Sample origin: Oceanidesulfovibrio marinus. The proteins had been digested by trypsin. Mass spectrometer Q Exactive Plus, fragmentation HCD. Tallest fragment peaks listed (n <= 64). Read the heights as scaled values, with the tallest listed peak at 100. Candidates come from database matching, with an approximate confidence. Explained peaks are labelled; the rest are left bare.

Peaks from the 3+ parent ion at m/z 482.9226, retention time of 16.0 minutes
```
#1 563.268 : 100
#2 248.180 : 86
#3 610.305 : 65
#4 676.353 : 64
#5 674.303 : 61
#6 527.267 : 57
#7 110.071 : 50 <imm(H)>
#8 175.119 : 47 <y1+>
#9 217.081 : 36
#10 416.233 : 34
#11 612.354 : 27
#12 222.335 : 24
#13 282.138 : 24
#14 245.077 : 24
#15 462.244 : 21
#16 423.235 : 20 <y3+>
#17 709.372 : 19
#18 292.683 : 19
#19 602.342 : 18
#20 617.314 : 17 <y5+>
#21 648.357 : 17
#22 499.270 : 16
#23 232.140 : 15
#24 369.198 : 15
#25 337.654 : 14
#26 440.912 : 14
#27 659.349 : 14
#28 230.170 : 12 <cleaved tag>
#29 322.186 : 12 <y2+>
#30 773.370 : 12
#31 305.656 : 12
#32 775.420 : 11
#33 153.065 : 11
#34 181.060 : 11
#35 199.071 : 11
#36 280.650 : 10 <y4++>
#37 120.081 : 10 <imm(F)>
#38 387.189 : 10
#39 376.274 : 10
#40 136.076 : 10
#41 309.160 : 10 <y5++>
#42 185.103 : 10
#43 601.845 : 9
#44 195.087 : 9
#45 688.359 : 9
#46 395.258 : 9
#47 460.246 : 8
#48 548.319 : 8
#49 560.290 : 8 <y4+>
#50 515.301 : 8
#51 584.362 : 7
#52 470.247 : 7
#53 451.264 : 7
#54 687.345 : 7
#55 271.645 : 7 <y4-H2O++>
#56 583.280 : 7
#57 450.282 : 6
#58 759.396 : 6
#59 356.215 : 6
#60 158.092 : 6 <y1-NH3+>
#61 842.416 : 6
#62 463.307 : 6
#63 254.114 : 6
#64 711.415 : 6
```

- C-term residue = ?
  R, that is, arginine.

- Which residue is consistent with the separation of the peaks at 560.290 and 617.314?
  Delta = 57.024; match: glycine (G) (residue mass 57.021).

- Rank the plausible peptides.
  (tmt)-DELTAAGHTFR (99%)
Further peaks fit a co-eluting peptide: (tmt)-ADM(ox)IVM(ox)GTHGR (3+), giving y2+ 232.140, y3+ 369.198, b2+ 416.233, y4+ 470.247, y5+ 527.267, b3+ 563.268, y6+ 674.303, b4+ 676.353, y7+ 773.370, b5+ 775.420